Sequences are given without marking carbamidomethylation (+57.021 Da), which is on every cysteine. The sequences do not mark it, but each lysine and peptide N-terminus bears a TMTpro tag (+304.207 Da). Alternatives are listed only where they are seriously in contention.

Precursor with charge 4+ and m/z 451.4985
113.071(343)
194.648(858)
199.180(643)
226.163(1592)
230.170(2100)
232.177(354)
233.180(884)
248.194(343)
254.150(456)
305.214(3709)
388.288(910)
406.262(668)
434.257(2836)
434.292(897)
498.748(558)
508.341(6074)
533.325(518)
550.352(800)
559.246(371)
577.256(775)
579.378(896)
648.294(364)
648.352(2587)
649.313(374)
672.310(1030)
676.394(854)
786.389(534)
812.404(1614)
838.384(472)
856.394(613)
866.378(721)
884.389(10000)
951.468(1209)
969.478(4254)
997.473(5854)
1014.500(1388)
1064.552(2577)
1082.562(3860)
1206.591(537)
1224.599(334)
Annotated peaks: {"y1^2": 226.16, "y2": 508.34, "y3": 579.38, "b1": 434.26, "b2": 533.33, "b3": 648.35, "b5": 884.39, "b6": 997.47, "b8": 1224.60, "y1-NH3": 434.29, "y4-NH3": 676.39, "b5-H2O": 866.38, "b8-H2O": 1206.59, "a1": 406.26, "a5": 856.39, "a6": 969.48, "int. PD[Cation:Al]LIN": 577.26, "int. PD[Cation:Al]LINA": 648.29, "whole tag": 305.21}
Proposed peptide: EVDPDLINAGK with an aluminium ion in place of three protons (+23.958 Da) (unlocalised), fairly high, 90%
Protein: Succinyl-CoA:3-ketoacid-coenzyme A transferase (OXCT1, A0A9F2KWL1); Position in protein: 369-379

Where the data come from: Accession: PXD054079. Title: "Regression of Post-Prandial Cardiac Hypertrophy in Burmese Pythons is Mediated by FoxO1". Species of origin: Python bivittatus. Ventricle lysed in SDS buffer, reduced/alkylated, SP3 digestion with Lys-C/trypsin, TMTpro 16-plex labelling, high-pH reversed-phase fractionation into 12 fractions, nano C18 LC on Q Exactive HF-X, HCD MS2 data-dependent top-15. Recorded for this sample: material: heart ventricle tissue; mixed: pooled feeding timepoints (TMT multiplex). Digestion protease: trypsin. Spectra were acquired on Q Exactive HF-X. The software merged each recognised isotope cluster into one peak at charge 1.